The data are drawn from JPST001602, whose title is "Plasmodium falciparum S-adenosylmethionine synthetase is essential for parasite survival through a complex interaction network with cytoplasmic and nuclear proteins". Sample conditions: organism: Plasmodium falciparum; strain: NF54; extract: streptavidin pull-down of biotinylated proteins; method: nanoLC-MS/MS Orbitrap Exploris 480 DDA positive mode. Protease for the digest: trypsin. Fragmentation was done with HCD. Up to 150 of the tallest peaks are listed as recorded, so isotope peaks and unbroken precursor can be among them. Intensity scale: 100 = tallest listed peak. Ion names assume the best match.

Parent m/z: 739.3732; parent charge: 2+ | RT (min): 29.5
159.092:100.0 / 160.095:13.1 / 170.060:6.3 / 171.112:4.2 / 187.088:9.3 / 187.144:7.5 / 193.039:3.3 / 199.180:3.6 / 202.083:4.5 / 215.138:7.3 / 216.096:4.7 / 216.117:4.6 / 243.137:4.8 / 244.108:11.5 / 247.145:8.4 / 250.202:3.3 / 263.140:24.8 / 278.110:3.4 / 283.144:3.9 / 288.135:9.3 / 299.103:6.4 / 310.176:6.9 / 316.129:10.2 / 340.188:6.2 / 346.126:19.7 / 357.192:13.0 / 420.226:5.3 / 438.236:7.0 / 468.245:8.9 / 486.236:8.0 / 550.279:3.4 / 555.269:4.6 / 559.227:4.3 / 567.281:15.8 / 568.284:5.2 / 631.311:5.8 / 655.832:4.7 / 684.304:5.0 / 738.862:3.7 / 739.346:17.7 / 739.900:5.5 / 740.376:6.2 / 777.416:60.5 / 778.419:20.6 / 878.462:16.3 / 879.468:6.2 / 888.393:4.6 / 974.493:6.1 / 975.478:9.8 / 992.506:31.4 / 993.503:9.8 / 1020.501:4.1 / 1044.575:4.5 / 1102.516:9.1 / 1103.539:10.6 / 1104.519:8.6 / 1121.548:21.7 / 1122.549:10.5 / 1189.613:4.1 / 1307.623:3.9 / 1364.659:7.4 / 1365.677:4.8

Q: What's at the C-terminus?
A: Residue: lysine (K).

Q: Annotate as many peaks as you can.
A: 310.176 -> y2 +YK, 438.236 -> y3 +Q, 567.281 -> y4 +E, 777.416 -> y6 +PI, 878.462 -> y7 +T, 992.506 -> y8 +N, 1121.548 -> y9 +E, 1307.623 -> y10 +W, 1364.659 -> y11 +G, 171.112 -> b2 +LG, 357.192 -> b3 +W, 486.236 -> b4 +E, 420.226 -> y3-H2O, 974.493 -> y8-H2O, 975.478 -> y8-NH3, 1103.539 -> y9-H2O, 1104.519 -> y9-NH3, 684.304 -> b6-NH3, 216.096 -> internal-NT, 244.108 -> internal-GW, 288.135 -> internal-WE-CO, 316.129 -> internal-WE, 340.188 -> internal-PIE, 468.245 -> internal-PIEQ, 631.311 -> internal-PIEQY, 159.092 -> immonium W, 160.095 -> immonium W isotope, 568.284 -> y4 isotope, 778.419 -> y6 isotope, 879.468 -> y7 isotope, 993.503 -> y8 isotope, 1122.549 -> y9 isotope

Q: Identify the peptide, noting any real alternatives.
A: LGWENTPIEQYK
Match confidence: near certain, 99%

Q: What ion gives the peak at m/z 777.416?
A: Peak m/z 777.416 -> y6: the last 6 residues (PIEQYK), charge 1+.